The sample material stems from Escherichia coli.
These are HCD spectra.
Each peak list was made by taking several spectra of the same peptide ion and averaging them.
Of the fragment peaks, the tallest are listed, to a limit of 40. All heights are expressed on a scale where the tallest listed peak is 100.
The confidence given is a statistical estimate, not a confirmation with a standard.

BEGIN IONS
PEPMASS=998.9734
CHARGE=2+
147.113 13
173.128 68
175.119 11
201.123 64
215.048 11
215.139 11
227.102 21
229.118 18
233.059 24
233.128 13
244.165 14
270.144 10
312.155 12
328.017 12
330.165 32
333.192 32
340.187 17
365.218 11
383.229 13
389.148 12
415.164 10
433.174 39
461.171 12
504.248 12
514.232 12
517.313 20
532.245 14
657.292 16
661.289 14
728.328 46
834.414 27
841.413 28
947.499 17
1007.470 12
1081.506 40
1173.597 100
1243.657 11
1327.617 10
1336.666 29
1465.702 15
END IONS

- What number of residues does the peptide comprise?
  It contains 17 residues.

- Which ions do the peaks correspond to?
  147.11: y1; 173.13: a2; 201.12: b2; 215.05: int EC-H2O; 227.10: int PE; 229.12: int VE; 233.06: int EC; 312.16: b3-H2O; 330.17: b3; 333.19: y2; 340.19: int PEL; 389.15: int GMEA; 415.16: b4-H2O; 433.17: b4; 461.17: int ECVE; 504.25: a5; 514.23: b5-H2O; 517.31: y4; 532.25: b5; 657.29: int PELGME; 661.29: b6; 834.41: y7; 947.50: y8; 1173.60: y10; 1336.67: y11; 1465.70: y12

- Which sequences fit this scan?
  SLECVEYPELGMEAIWK 99%

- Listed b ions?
  b2, b3, b4, b5 and b6.